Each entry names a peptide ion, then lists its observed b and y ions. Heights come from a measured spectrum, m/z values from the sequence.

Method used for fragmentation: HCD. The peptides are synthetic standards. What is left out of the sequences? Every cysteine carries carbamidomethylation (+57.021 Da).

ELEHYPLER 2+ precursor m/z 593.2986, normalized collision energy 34
mz=175.119 | intensity=20.00 | label=y1
mz=243.134 | intensity=9.00 | label=b2
mz=304.162 | intensity=3.00 | label=y2
mz=407.714 | intensity=27.00 | label=y6^2
mz=417.246 | intensity=3.00 | label=y3
mz=472.235 | intensity=6.00 | label=y7^2
mz=509.235 | intensity=10.00 | label=b4
mz=514.298 | intensity=100.00 | label=y4
mz=528.777 | intensity=5.00 | label=y8^2
mz=672.299 | intensity=5.00 | label=b5
mz=677.362 | intensity=64.01 | label=y5
mz=814.421 | intensity=28.00 | label=y6
mz=943.463 | intensity=17.00 | label=y7

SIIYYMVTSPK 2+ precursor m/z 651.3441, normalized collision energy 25
mz=201.123 | intensity=56.01 | label=b2
mz=244.166 | intensity=7.00 | label=y2
mz=314.207 | intensity=33.01 | label=b3
mz=331.198 | intensity=17.00 | label=y3
mz=413.212 | intensity=2.00 | label=y7^2
mz=432.245 | intensity=9.00 | label=y4
mz=477.271 | intensity=6.00 | label=b4
mz=494.744 | intensity=2.00 | label=y8^2
mz=531.314 | intensity=10.00 | label=y5
mz=551.286 | intensity=15.00 | label=y9^2
mz=640.334 | intensity=2.00 | label=b5
mz=662.354 | intensity=23.00 | label=y6
mz=771.375 | intensity=2.00 | label=b6
mz=825.417 | intensity=73.00 | label=y7
mz=971.491 | intensity=1.00 | label=b8
mz=988.481 | intensity=100.00 | label=y8
mz=1101.565 | intensity=81.01 | label=y9

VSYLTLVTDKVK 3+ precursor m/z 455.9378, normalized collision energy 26
mz=147.113 | intensity=6.00 | label=y1
mz=187.108 | intensity=22.00 | label=b2
mz=246.181 | intensity=3.00 | label=y2
mz=295.679 | intensity=5.00 | label=y5^2
mz=345.213 | intensity=5.00 | label=y6^2
mz=350.171 | intensity=2.00 | label=b3
mz=374.276 | intensity=9.00 | label=y3
mz=401.755 | intensity=4.00 | label=y7^2
mz=452.279 | intensity=18.99 | label=y8^2
mz=463.255 | intensity=1.00 | label=b4
mz=489.303 | intensity=9.00 | label=y4
mz=508.821 | intensity=27.00 | label=y9^2
mz=564.303 | intensity=3.00 | label=b5
mz=590.351 | intensity=100.00 | label=y5
mz=633.869 | intensity=79.00 | label=y11^2
mz=677.387 | intensity=5.00 | label=b6
mz=689.419 | intensity=48.00 | label=y6
mz=802.503 | intensity=28.00 | label=y7
mz=903.551 | intensity=52.00 | label=y8
mz=1016.635 | intensity=15.00 | label=y9
mz=1120.625 | intensity=2.00 | label=b10

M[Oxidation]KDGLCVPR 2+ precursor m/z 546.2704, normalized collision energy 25
mz=272.172 | intensity=33.33 | label=y2
mz=276.138 | intensity=33.33 | label=b2
mz=391.165 | intensity=16.66 | label=b3
mz=531.271 | intensity=33.33 | label=y4
mz=701.376 | intensity=50.00 | label=y6
mz=816.403 | intensity=100.00 | label=y7
mz=820.369 | intensity=16.66 | label=b7

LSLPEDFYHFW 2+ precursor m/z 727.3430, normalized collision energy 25
mz=201.123 | intensity=13.00 | label=b2
mz=205.097 | intensity=3.00 | label=y1
mz=314.207 | intensity=2.00 | label=b3
mz=352.166 | intensity=5.00 | label=y2
mz=489.224 | intensity=6.00 | label=y3
mz=570.743 | intensity=100.00 | label=y8^2
mz=627.285 | intensity=37.99 | label=y9^2
mz=652.288 | intensity=4.00 | label=y4
mz=799.356 | intensity=3.00 | label=y5
mz=914.383 | intensity=6.00 | label=y6
mz=1043.426 | intensity=6.00 | label=y7
mz=1102.520 | intensity=1.00 | label=b9
mz=1140.479 | intensity=85.01 | label=y8
mz=1249.589 | intensity=1.00 | label=b10
mz=1253.563 | intensity=6.00 | label=y9
mz=1340.595 | intensity=5.00 | label=y10

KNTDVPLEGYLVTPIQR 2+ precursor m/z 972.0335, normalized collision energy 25
mz=459.220 | intensity=14.28 | label=b4
mz=513.314 | intensity=21.42 | label=y4
mz=558.288 | intensity=57.13 | label=b5
mz=614.362 | intensity=21.42 | label=y5
mz=897.468 | intensity=14.28 | label=b8
mz=1046.599 | intensity=21.42 | label=y9
mz=1329.705 | intensity=7.14 | label=b12
mz=1385.779 | intensity=100.00 | label=y12
mz=1484.847 | intensity=14.28 | label=y13

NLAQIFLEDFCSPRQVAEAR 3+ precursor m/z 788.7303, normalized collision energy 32
mz=175.119 | intensity=5.00 | label=y1
mz=228.134 | intensity=47.00 | label=b2
mz=246.156 | intensity=21.00 | label=y2
mz=299.171 | intensity=27.00 | label=b3
mz=375.199 | intensity=1.00 | label=y3
mz=427.230 | intensity=15.00 | label=b4
mz=446.236 | intensity=2.00 | label=y4
mz=463.762 | intensity=2.00 | label=y8^2
mz=507.278 | intensity=4.00 | label=y9^2
mz=540.314 | intensity=8.00 | label=b5
mz=587.293 | intensity=3.00 | label=y10^2
mz=660.828 | intensity=33.01 | label=y11^2
mz=687.382 | intensity=2.00 | label=b6
mz=718.341 | intensity=15.00 | label=y12^2
mz=782.862 | intensity=26.00 | label=y13^2
mz=839.404 | intensity=33.01 | label=y14^2
mz=912.939 | intensity=100.00 | label=y15^2
mz=969.481 | intensity=58.01 | label=y16^2
mz=1033.510 | intensity=36.01 | label=y17^2
mz=1069.028 | intensity=45.00 | label=y18^2

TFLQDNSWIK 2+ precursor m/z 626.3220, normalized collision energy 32
mz=147.113 | intensity=18.01 | label=y1
mz=249.123 | intensity=96.00 | label=b2
mz=260.197 | intensity=11.00 | label=y2
mz=362.207 | intensity=9.00 | label=b3
mz=445.722 | intensity=6.00 | label=y7^2
mz=446.276 | intensity=9.00 | label=y3
mz=502.264 | intensity=8.00 | label=y8^2
mz=533.308 | intensity=7.00 | label=y4
mz=575.798 | intensity=3.00 | label=y9^2
mz=647.351 | intensity=20.00 | label=y5
mz=762.378 | intensity=56.98 | label=y6
mz=890.437 | intensity=64.01 | label=y7
mz=1003.521 | intensity=100.00 | label=y8
mz=1150.589 | intensity=3.00 | label=y9

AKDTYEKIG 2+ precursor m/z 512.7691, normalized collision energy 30
mz=189.123 | intensity=41.99 | label=y2
mz=200.139 | intensity=62.99 | label=b2
mz=315.166 | intensity=21.00 | label=b3
mz=317.218 | intensity=25.00 | label=y3
mz=416.214 | intensity=10.00 | label=b4
mz=446.261 | intensity=12.00 | label=y4
mz=475.253 | intensity=43.99 | label=b8^2
mz=477.251 | intensity=34.01 | label=y8^2
mz=579.277 | intensity=6.00 | label=b5
mz=609.324 | intensity=13.00 | label=y5
mz=708.320 | intensity=27.00 | label=b6
mz=710.372 | intensity=25.00 | label=y6
mz=825.399 | intensity=100.00 | label=y7
mz=836.415 | intensity=54.98 | label=b7

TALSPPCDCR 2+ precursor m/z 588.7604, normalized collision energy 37
mz=173.092 | intensity=71.00 | label=b2
mz=175.119 | intensity=9.00 | label=y1
mz=286.176 | intensity=15.00 | label=b3
mz=335.150 | intensity=87.99 | label=y2
mz=354.134 | intensity=36.01 | label=y5^2
mz=373.208 | intensity=5.00 | label=b4
mz=402.660 | intensity=79.98 | label=y6^2
mz=450.177 | intensity=6.00 | label=y3
mz=610.207 | intensity=15.00 | label=y4
mz=707.260 | intensity=77.00 | label=y5
mz=804.313 | intensity=100.00 | label=y6
mz=891.345 | intensity=54.00 | label=y7
mz=1004.429 | intensity=17.00 | label=y8

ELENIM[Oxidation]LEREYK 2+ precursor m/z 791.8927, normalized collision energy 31
mz=147.113 | intensity=54.54 | label=y1
mz=243.134 | intensity=70.46 | label=b2
mz=310.176 | intensity=100.00 | label=y2
mz=372.177 | intensity=34.08 | label=b3
mz=439.219 | intensity=11.36 | label=y3
mz=486.219 | intensity=43.19 | label=b4
mz=492.745 | intensity=6.82 | label=y7^2
mz=549.287 | intensity=15.91 | label=y8^2
mz=572.787 | intensity=4.54 | label=b9^2
mz=595.320 | intensity=65.92 | label=y4
mz=599.304 | intensity=25.00 | label=b5
mz=606.308 | intensity=47.73 | label=y9^2
mz=637.308 | intensity=9.09 | label=b10^2
mz=670.829 | intensity=61.38 | label=y10^2
mz=718.840 | intensity=6.82 | label=b11^2
mz=724.362 | intensity=54.54 | label=y5
mz=727.371 | intensity=31.81 | label=y11^2
mz=746.339 | intensity=9.09 | label=b6
mz=837.446 | intensity=72.71 | label=y6
mz=859.423 | intensity=4.54 | label=b7
mz=984.482 | intensity=95.46 | label=y7
mz=988.466 | intensity=4.54 | label=b8
mz=1097.566 | intensity=38.65 | label=y8
mz=1144.567 | intensity=11.36 | label=b9
mz=1211.609 | intensity=38.65 | label=y9
mz=1273.609 | intensity=34.08 | label=b10
mz=1340.651 | intensity=31.81 | label=y10
mz=1436.673 | intensity=15.91 | label=b11